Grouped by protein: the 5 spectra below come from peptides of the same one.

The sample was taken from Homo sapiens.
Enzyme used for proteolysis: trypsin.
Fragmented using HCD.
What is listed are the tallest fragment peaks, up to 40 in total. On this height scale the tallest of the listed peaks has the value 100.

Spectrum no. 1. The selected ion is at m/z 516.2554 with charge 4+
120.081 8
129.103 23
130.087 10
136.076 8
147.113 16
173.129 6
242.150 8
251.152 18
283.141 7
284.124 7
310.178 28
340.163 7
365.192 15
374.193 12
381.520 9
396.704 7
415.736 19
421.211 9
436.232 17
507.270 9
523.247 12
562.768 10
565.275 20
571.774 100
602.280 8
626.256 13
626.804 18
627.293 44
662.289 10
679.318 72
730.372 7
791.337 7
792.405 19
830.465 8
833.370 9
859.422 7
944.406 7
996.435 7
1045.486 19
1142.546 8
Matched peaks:
147.113,y1
310.178,y2
602.280,y4
859.422,y6
1045.486,y8
523.247,y8(2+)
1142.546,y9
571.774,y9(2+)
381.520,y9(3+)
251.152,b2
365.192,b3
436.232,b4
565.275,b5
283.141,b5(2+)
679.318,b6
340.163,b6(2+)
792.405,b7
396.704,b7(2+)
129.103,y1-18
130.087,y1-17
421.211,y3-18
562.768,y9-18(2+)
626.804,y10-18(2+)
627.293,y10-17(2+)
662.289,b6-17
242.150,int. IQ
284.124,int. PGE
136.076,immonium Y
Suggested sequence: IHNAENIQPGEQ[+0.9840]KYEYK [secure, 99%]

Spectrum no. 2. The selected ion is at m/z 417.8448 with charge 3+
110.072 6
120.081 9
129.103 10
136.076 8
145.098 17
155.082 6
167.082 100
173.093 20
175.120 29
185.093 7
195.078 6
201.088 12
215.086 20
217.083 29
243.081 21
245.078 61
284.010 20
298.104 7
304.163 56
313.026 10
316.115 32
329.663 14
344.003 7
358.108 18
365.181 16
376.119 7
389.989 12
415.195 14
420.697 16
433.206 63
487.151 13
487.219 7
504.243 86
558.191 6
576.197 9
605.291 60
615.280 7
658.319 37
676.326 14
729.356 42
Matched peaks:
175.120,y1
304.163,y2
433.206,y3
504.243,y4
605.291,y5
676.326,y6
376.119,b3
576.197,b5
415.195,y3-18
487.219,y4-17
658.319,y6-18
329.663,y6-18(2+)
729.356,y7-18
365.181,y7-18(2+)
243.081,b2-18
358.108,b3-18
487.151,b4-18
558.191,b5-18
145.098,int. AT-28
155.082,int. AT-18
173.093,int. AT
201.088,int. EA
217.083,int. DE-28
245.078,int. DE
298.104,int. DEA-18
316.115,int. DEA
Suggested sequence: EMDEAATAEER [secure, 99%]

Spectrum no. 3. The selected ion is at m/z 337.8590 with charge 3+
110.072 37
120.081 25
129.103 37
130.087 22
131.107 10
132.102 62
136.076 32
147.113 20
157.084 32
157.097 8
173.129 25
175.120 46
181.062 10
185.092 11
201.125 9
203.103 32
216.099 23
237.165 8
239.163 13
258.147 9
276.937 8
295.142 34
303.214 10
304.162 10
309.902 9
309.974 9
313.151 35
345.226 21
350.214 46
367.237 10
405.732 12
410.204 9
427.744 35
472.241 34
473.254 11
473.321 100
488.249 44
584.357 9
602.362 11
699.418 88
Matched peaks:
147.113,y1
303.214,y2
473.321,y4
237.165,y4(2+)
602.362,y5
699.418,y6
350.214,y6(2+)
185.092,b2
313.151,b3
410.204,b4
129.103,y1-18
130.087,y1-17
584.357,y5-18
405.732,y7-17(2+)
295.142,b3-18
157.097,a2
216.099,int. SQ
Suggested sequence: PSQPEGLRK [secure, 99%]

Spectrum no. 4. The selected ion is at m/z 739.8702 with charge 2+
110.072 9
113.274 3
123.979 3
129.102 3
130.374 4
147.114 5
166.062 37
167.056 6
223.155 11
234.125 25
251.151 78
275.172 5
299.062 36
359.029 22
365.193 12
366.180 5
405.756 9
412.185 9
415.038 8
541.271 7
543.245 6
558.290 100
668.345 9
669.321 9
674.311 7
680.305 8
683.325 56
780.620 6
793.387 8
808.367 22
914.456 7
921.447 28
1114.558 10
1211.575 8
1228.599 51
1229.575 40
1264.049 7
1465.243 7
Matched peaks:
147.114,y1
275.172,y2
558.290,y5
914.456,y8
1228.599,y11
683.325,y12(2+)
251.151,b2
365.193,b3
680.305,b6
793.387,b7
921.447,b8
129.102,y1-18
541.271,y5-17
668.345,y6-18
669.321,y6-17
223.155,a2
412.185,int. QPGE
110.072,immonium H
Suggested sequence: IHNAEN[+0.9840]IQPGEQK [secure, 98%]

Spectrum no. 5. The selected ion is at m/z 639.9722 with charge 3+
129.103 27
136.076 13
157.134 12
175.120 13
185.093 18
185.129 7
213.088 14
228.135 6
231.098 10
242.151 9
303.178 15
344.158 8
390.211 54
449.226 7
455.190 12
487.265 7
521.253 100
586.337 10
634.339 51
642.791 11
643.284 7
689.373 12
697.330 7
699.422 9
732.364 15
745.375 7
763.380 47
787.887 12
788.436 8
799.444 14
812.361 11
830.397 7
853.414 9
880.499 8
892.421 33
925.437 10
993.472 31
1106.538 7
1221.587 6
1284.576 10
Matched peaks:
175.120,y1
303.178,y3
390.211,y4
521.253,y5
634.339,y6
763.380,y7
892.421,y8
993.472,y9
1221.587,y11
732.364,y14(2+)
853.414,y16(2+)
213.088,b2
455.190,b4
697.330,b7
812.361,b8
925.437,b9
1284.576,b12
642.791,b12(2+)
745.375,y7-18
787.887,y15-17(2+)
185.093,a2
231.098,int. TE
Suggested sequence: DPNQGGKDITEEIMSGAR [secure, 99%]

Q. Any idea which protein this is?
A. Eukaryotic translation initiation factor 4 gamma 1 (EIF4G1, Q04637).